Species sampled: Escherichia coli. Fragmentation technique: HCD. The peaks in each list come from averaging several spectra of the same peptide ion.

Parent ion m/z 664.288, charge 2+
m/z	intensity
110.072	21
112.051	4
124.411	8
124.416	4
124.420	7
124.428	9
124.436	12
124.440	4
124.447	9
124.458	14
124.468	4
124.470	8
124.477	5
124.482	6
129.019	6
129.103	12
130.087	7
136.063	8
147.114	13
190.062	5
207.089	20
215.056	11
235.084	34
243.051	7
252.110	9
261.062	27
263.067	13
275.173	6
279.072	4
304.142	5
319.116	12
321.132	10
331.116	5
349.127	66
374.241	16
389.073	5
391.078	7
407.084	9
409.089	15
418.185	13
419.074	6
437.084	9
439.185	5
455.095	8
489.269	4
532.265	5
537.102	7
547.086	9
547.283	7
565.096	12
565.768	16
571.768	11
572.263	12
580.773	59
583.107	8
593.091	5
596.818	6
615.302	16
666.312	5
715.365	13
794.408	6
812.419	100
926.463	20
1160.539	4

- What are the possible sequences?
  PS(ph)HNPPEDGGIK
Reliability: secure, 99%

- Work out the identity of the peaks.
  147.114 -> y1; 374.241 -> y4; 489.269 -> y5; 715.365 -> y7; 812.419 -> y8; 926.463 -> y9; 532.265 -> y10^2; 129.103 -> y1-H2O; 130.087 -> y1-NH3; 794.408 -> y8-H2O; 304.142 -> b3-H3PO4; 418.185 -> b4-H3PO4; 615.302 -> prec-H3PO4^2; 439.185 -> int. PPED; 110.072 -> imm H

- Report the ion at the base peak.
  The peak at m/z 812.419 belongs to y8, i.e. the last 8 residues (PPEDGGIK), charge 1+.

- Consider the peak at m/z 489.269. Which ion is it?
  m/z 489.269: y5, the last 5 residues (DGGIK), charge 1+.